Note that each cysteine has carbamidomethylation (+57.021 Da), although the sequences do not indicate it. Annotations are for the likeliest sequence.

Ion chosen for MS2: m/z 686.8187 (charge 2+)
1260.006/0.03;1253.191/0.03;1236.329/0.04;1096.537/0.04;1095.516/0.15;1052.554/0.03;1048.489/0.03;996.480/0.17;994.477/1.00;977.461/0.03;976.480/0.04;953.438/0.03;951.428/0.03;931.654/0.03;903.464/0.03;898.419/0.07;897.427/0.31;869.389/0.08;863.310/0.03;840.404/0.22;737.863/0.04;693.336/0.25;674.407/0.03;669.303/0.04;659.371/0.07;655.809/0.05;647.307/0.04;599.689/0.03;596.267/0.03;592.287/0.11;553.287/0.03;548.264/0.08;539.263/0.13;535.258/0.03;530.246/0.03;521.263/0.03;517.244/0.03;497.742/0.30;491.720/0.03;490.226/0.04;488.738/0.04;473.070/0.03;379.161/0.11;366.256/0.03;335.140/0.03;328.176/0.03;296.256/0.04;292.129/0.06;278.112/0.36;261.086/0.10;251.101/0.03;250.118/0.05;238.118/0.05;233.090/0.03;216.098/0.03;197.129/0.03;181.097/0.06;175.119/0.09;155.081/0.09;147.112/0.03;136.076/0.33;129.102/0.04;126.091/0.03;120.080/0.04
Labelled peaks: 175.119: y1+ +R | 535.258: y4+ +CLS | 592.287: y5+ +G | 693.336: y6+ +T | 840.404: y7+ +F | 897.427: y8+ +G | 994.477: y9+ +P | 497.742: y9++ | 1095.516: y10+ +T | 548.264: y10++ | 278.112: b2+ +YN | 379.161: b3+ +T | 977.461: y9-NH3+ | 488.738: y9-H2O++ | 539.263: y10-H2O++ | 261.086: b2-NH3+ | 250.118: a2+ | 155.081: int PG | 216.098: int NT | 120.080: immonium F | 136.076: immonium Y
Proposed peptides:
1. YNTPGFTGCLSR, confident
Mods: only the fixed ones
Elemental formula: C59H89N17O19S
Theoretical neutral mass: 1371.6241 Da
Intensity explained: 69%
Bonds covered: 8 of 11
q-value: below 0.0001
Protein match: Contactin-associated protein-like 2 (Cntnap2, Q9CPW0)
Protein positions: 1171-1182
Protein's organism: Mus musculus

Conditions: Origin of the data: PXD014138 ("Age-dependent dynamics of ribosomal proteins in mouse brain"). Source organism: Mus musculus. The sample: strain: CD-1 IGS. The protease used was trypsin. The spectra were recorded on Orbitrap Fusion.